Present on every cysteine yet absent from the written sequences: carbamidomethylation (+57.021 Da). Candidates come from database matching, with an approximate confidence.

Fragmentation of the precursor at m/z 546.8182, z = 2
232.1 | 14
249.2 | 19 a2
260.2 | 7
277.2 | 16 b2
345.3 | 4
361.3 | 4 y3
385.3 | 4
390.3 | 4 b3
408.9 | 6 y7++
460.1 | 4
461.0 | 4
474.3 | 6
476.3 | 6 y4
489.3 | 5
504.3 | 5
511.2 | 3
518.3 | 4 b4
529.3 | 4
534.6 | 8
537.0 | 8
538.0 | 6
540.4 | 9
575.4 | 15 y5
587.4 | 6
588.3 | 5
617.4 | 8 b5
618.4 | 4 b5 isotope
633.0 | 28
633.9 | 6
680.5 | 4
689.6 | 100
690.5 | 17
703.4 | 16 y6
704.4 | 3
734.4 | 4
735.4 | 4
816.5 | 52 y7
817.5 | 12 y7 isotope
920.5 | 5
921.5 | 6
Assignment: YLLQVDLTK 0.99
Mods: none | Formula: C51H85N11O15 | Calculated mass: 1091.6227 Da | Precursor error: -0.7 ppm | Intensity explained: 37% | Cleavages seen: 5 of 8 | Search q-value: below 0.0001 | Residues whose order the peaks leave open: Y1-L2, L7-K9

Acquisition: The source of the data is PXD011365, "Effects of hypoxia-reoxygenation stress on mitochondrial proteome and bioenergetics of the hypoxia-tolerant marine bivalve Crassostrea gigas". Material from Magallana gigas was analysed. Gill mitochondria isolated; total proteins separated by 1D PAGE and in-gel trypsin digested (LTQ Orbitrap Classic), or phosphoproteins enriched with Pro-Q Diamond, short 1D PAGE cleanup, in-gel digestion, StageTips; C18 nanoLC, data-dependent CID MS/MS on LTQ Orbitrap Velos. Recorded for this sample: material: gill mitochondria; extract: phosphoprotein-enriched mitochondrial proteins. Peptides were generated by digestion with trypsin. Low-resolution MS/MS; allow 0.5 m/z on fragment masses.